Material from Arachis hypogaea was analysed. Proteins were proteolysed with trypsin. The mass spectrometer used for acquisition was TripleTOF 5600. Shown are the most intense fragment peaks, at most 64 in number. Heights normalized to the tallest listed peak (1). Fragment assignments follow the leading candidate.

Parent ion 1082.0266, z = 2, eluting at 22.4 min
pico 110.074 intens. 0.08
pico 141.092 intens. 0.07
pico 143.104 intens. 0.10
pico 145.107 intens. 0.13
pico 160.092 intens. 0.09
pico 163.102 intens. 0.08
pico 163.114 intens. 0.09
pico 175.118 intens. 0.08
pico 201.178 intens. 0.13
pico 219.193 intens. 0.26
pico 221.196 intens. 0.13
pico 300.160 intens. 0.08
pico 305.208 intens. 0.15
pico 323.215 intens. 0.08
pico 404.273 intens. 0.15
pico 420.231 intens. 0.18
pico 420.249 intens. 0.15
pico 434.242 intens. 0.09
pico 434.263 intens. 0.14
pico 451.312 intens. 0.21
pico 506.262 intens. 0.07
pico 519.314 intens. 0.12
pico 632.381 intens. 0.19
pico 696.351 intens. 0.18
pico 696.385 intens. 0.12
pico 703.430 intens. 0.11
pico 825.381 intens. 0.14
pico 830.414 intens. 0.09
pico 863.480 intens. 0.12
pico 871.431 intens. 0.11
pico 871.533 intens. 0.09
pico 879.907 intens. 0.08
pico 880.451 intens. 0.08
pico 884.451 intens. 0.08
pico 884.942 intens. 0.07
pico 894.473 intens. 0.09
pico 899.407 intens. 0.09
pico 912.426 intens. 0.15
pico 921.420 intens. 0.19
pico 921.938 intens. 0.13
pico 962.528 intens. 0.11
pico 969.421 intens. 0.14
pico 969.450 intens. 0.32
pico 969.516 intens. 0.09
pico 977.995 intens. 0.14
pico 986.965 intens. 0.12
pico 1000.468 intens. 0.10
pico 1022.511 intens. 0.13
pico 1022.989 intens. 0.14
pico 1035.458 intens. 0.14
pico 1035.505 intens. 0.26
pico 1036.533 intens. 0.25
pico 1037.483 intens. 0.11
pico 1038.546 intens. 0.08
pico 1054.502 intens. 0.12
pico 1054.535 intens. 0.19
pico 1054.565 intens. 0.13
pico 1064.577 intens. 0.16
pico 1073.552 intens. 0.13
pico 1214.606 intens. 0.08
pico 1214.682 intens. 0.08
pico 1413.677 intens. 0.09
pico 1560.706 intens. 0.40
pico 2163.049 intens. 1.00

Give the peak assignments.
b2: 519.314
b3: 632.381
b4: 703.430
b6: 962.528
b8: 1214.606
b11: 1560.706
b13^2+: 879.907
b15^2+: 986.965
b16^2+: 1022.511
b10-H2O: 1413.677
b14-H2O^2+: 921.420
Imm-H: 110.074

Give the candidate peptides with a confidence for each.
- (+304.21)-DVLAC(+57.02)VHDGC(+57.02)EPTTLAT, probability 0.99

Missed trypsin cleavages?
Missed sites: 0.

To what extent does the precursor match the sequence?
Using the theoretical m/z of 1082.0218, one obtains an error of +4.4 ppm.